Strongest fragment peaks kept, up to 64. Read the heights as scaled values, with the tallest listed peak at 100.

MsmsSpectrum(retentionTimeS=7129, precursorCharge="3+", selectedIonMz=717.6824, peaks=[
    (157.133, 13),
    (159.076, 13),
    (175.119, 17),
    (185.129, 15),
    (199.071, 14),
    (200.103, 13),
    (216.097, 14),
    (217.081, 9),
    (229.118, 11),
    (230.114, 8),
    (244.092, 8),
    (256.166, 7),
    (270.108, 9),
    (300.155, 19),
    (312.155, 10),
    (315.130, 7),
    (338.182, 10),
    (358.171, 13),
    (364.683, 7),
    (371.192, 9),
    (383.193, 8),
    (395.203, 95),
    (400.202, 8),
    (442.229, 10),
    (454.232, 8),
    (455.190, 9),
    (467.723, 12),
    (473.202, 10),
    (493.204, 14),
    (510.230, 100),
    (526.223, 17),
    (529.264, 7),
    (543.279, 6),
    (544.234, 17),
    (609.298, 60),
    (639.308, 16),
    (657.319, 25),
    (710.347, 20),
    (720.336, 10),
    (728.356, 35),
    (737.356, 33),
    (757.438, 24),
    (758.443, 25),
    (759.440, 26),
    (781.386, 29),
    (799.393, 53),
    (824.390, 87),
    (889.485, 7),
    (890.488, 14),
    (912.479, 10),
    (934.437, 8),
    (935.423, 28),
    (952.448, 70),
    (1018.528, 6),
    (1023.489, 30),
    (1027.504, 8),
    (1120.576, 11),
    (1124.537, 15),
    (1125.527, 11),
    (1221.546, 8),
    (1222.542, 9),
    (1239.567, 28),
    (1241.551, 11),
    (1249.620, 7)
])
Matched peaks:
| m/z | ion |
|---|---|
| 175.119 | y1 +R |
| 338.182 | y2 +Y |
| 395.203 | y3 +G |
| 510.230 | y4 +N(+0.98) |
| 609.298 | y5 +V |
| 737.356 | y6 +Q |
| 824.390 | y7 +S |
| 952.448 | y8 +Q |
| 1023.489 | y9 +A |
| 1124.537 | y10 +T |
| 1239.567 | y11 +D |
| 159.076 | b2 +TG |
| 230.114 | b3 +A |
| 358.171 | b4 +Q |
| 473.202 | b5 +D |
| 544.234 | b6 +A |
| 657.319 | b7 +L |
| 728.356 | b8 +A |
| 799.393 | b9 +A |
| 912.479 | b10 +I |
| 1027.504 | b11 +D |
| 493.204 | y4-NH3 |
| 720.336 | y6-NH3 |
| 934.437 | y8-H2O |
| 935.423 | y8-NH3 |
| 467.723 | y8-H2O++ |
| 1221.546 | y11-H2O |
| 1222.542 | y11-NH3 |
| 455.190 | b5-H2O |
| 526.223 | b6-H2O |
| 639.308 | b7-H2O |
| 710.347 | b8-H2O |
| 781.386 | b9-H2O |
| 157.133 | internal-AL-CO |
| 185.129 | internal-AL |
| 199.071 | internal-DT-H2O |
| 200.103 | internal-AQ |
| 216.097 | internal-QS |
| 217.081 | internal-DT |
| 229.118 | internal-ID |
| 244.092 | internal-QD |
| 256.166 | internal-ALA |
| 300.155 | internal-DAL |
| 315.130 | internal-AQD |
| 371.192 | internal-DALA |
Proposed sequence: TGAQDALAAIDTAQSQVN(+0.98)GYR, firm
PTMs: deamidation on N18 | Matched intensity: 83% | Backbone bonds with an ion: 19 of 20 | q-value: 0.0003 | Measured neutral mass: 2150.025 Da

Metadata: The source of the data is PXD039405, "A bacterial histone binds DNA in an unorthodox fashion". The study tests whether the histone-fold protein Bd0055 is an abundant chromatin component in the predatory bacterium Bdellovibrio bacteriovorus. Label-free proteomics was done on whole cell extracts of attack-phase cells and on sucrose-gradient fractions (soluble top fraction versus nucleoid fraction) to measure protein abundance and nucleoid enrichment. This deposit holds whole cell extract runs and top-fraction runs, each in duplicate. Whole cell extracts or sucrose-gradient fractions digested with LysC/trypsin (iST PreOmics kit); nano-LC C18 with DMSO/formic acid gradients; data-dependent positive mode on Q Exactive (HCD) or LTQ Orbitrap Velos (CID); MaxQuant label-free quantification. Digested with trypsin. Tandem mass spectra were obtained by HCD.